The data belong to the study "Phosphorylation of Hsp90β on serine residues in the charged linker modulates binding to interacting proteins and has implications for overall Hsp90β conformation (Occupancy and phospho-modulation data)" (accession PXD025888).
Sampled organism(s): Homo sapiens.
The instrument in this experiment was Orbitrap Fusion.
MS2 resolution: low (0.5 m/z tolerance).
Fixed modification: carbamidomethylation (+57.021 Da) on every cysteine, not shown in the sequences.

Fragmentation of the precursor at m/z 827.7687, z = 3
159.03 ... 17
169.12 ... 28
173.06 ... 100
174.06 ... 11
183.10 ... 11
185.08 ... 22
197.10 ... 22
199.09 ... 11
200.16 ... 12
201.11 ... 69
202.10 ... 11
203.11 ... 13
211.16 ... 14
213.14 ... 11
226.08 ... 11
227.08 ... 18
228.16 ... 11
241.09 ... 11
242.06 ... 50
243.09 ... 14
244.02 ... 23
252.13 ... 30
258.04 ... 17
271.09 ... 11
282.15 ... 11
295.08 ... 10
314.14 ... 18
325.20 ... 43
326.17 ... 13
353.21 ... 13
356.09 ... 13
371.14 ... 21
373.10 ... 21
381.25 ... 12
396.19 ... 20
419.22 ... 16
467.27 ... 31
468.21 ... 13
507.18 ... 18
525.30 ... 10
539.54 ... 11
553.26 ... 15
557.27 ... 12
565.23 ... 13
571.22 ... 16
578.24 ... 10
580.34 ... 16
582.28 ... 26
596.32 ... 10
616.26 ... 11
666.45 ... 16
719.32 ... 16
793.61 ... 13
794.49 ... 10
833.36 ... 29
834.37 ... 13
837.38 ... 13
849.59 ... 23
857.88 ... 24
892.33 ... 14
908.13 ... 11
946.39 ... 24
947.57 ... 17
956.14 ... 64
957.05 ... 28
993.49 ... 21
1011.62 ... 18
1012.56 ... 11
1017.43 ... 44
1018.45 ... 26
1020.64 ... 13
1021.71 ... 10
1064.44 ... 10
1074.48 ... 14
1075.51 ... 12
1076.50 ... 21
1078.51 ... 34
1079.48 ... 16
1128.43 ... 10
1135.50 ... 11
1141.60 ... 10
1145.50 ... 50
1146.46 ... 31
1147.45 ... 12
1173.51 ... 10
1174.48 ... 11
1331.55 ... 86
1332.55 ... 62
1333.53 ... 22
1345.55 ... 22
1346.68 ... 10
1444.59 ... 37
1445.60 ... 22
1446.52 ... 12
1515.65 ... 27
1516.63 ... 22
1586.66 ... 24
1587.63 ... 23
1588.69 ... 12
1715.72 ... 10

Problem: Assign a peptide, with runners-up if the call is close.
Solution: TVLQEPVQAAIWQALNHYAYR[+10.0083]
How sure: 0.99

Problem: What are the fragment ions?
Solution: [(173.06, "a2"), (1331.55, "y10"), (201.11, "b2"), (956.14, "y16++"), (1332.55, "y10 iso1"), (1145.50, "y9"), (1017.43, "y8"), (1444.59, "y11"), (1146.46, "y9 iso1"), (833.36, "y6"), (1515.65, "y12"), (1018.45, "y8 iso1"), (582.28, "y4"), (946.39, "y7"), (1586.66, "y13"), (857.88, "y14++"), (1587.63, "y13 iso1"), (1445.60, "y11 iso1"), (1516.63, "y12 iso1"), (185.08, "y1"), (314.14, "b3"), (159.03, "immonium W"), (947.57, "y7 iso1"), (666.45, "y10++"), (419.22, "y3"), (719.32, "y5"), (571.22, "b5"), (553.26, "b5-H2O"), (565.23, "y4-NH3"), (1020.64, "y17++"), (834.37, "y6 iso1"), (1128.43, "y9-NH3")]

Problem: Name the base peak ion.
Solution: The peak at m/z 173.06 is the ion a2, which here means the first 2 residues (TV), charge 1+, minus CO.

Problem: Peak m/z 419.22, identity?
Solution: The annotation at m/z 419.22 is y3, which stands for the last 3 residues (AYR), charge 1+.

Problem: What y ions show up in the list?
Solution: y1, y3, y4, y5, y6, y7, y8, y9, y10, y11, y12, y13, y14, y16 and y17.

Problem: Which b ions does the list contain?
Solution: b2, b3 and b5.